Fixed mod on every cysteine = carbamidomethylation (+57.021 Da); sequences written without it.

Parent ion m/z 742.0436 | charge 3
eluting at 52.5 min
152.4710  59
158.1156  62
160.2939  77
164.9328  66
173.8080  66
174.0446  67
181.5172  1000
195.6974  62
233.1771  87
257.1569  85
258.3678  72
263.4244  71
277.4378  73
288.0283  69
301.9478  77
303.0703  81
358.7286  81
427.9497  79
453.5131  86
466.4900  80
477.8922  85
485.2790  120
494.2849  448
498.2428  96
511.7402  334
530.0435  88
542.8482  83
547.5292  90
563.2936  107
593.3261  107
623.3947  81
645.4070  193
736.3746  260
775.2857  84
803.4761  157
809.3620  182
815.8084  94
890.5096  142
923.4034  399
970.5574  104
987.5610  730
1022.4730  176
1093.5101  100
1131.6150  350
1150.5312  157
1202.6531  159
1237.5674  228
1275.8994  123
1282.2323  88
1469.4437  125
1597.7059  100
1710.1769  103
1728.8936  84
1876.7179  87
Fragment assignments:
y(5)	645.4070
y(7) +GT	803.4761
y(8) +S	890.5096
y(9) +P	987.5610
y(9)++	494.2849
y(11) +GS	1131.6150
y(12) +A	1202.6531
b(5)	563.2936
b(7) +MD	809.3620
b(8) +N	923.4034
b(9) +V	1022.4730
b(9)++	511.7402
b(10) +A	1093.5101
b(11) +G	1150.5312
b(12) +S	1237.5674
y(9)-H2O++	485.2790
p-NH3+++	736.3746
Best match: RSFTAMDNVAGSPSGTPLFIR (99%)
Modifications: none
Monoisotopic mass: 2223.1106 Da
Intensity explained: 51%
Protein: Fibrocystin-L (CHLRE_07g340450v5, A0A2K3DKH4)
Position in protein: 4439-4459
Taxon: Chlamydomonas reinhardtii
Order not shown by the fragments: R1-A5, M6-D7, G15-T16, P17-R21

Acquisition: Species: Chlamydomonas reinhardtii. Conditions of this sample: strain: CC-4422 (dhc1b-3, mt+); genotype: dhc1b-3 temperature-sensitive dynein-2 heavy chain mutant; material: cilia; treatment: 34 °C for 10 hours, in situ DSSO cross-linking; medium: Tris-acetate-phosphate (TAP); extract: DSSO cross-linked peptides, size exclusion chromatography fraction; fraction: SEC C4. Protease used: trypsin. Instrument for these spectra: Orbitrap Eclipse.